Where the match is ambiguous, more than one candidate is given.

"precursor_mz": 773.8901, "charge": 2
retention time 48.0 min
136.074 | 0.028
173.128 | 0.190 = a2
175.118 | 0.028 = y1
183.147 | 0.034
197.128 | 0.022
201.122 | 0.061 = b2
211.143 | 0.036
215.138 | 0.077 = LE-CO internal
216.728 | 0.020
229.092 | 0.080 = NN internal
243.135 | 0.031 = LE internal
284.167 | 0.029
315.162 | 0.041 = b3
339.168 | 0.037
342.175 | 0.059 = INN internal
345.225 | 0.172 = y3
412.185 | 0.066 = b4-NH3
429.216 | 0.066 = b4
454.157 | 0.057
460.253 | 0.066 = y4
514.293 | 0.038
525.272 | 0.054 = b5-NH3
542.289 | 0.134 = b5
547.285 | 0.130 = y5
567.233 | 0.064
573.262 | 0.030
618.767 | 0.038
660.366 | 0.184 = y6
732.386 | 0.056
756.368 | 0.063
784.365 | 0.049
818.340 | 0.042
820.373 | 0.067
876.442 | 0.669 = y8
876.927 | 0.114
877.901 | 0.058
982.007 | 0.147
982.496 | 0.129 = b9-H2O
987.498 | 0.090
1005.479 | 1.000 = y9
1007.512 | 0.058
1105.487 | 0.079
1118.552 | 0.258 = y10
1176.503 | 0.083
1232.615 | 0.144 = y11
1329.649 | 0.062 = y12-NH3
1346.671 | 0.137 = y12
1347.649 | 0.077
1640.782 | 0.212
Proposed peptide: SINNLETDLSDGLR, probability 99%
PTMs: none
Molecular formula: C63H107N19O26
Calculated monoisotopic mass: 1545.7635 Da
Error: +1.4 ppm
Intensity explained: 70%
Cleavages seen: 10 of 13
From protein: Filamin-A (cher, Q9VEN1)
Species: Drosophila melanogaster
Precursor neutral mass: 1545.766 Da

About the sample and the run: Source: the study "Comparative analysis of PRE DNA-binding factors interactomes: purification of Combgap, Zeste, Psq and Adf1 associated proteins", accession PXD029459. This sample is of Drosophila melanogaster origin. Recorded for this sample: strain: S2 cells; material: nuclear extract; extract: immunoprecipitation eluate. The protease here was trypsin. Instrument for these spectra: Orbitrap Fusion Lumos.